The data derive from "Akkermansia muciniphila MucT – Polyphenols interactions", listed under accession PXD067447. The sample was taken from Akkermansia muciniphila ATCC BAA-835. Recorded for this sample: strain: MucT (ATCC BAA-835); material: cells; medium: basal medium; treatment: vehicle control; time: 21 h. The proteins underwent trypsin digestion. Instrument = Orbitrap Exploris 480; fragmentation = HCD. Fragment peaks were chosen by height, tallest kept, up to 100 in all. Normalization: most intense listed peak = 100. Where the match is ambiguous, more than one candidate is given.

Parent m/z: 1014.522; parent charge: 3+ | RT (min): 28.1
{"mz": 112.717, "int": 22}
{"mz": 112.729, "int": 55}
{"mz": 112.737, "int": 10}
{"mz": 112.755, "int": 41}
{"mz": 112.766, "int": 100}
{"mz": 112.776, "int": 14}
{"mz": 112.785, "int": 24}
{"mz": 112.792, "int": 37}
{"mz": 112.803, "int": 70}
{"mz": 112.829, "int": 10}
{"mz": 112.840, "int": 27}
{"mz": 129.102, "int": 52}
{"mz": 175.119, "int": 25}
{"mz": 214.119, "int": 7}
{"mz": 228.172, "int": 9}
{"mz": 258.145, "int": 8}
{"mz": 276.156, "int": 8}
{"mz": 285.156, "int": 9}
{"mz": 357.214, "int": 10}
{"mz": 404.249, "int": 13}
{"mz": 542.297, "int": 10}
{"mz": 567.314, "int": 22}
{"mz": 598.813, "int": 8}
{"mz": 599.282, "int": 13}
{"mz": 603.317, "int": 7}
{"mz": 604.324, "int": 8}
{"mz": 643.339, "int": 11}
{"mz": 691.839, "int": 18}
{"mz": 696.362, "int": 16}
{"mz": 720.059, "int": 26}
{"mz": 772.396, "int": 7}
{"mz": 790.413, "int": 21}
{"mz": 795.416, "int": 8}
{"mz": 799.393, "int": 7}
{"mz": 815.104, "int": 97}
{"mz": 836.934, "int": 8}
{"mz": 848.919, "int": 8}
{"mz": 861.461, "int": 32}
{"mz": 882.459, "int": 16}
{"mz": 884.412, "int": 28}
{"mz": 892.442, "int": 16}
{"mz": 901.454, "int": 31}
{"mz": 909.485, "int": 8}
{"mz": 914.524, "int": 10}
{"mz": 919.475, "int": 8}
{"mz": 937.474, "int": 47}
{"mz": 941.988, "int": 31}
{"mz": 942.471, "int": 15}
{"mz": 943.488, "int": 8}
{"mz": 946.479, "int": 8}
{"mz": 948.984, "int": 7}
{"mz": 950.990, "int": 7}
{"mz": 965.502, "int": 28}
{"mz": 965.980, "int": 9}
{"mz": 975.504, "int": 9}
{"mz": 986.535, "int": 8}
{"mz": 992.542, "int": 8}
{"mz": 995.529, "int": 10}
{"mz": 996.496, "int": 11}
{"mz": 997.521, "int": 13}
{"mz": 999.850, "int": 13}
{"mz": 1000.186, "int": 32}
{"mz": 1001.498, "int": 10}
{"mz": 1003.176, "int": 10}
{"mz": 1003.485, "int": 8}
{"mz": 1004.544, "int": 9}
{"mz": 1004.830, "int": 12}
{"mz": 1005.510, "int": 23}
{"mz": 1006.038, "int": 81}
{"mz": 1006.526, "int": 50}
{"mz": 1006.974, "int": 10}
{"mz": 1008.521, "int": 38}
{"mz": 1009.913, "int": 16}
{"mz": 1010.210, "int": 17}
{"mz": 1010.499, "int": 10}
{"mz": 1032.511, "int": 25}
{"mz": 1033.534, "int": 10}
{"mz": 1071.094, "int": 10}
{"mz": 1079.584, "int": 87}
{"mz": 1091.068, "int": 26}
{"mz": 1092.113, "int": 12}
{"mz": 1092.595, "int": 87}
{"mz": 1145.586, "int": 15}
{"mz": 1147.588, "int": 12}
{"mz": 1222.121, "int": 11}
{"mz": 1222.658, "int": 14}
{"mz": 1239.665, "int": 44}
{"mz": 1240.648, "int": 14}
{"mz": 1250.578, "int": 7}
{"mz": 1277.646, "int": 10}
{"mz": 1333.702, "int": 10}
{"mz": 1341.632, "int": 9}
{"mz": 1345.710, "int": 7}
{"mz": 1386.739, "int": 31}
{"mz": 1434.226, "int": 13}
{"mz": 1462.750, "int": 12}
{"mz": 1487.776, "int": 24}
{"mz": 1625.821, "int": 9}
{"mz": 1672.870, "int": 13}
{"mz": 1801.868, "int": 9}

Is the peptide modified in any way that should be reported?
No, there is none to report.

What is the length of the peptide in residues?
Number of residues: 29.

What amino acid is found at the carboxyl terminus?
R, arginine.

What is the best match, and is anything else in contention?
VNAAQDLGDRRGETNVSLLGNPGFAQSVR (prob. 0.99)

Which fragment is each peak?
y20(2+) at 1079.584, precursor-H2O(3+) at 1008.521, y8 at 861.461, b9 at 884.412, b21(2+) at 1091.068, y10 at 1032.511, y1 at 175.119, b19(2+) at 1005.510, b13(2+) at 691.839, b17(2+) at 892.442, y11 at 1145.586, b28(2+) at 1434.226, b6 at 599.282, y28-H2O(2+) at 1462.750, y23(2+) at 1222.121, y5-H2O at 542.297, b3 at 285.156, y9 at 975.504, y27(3+) at 943.488, b11(2+) at 598.813, b16(2+) at 848.919, b15(2+) at 799.393, y13 at 1345.710, b2 at 214.119, b18(2+) at 948.984
Looks chimeric with: VKEGQTFFPLSVEYKEK (2+), giving b2 at 228.172, y2 at 276.156, b3 at 357.214, y3 at 404.249, y4 at 567.314, b6 at 643.339, y5 at 696.362, b7 at 790.413, y7 at 882.459, b8 at 937.474, y9 at 1092.595, y10 at 1239.665, y11 at 1386.739, y12 at 1487.776, b14 at 1625.821, y14 at 1672.870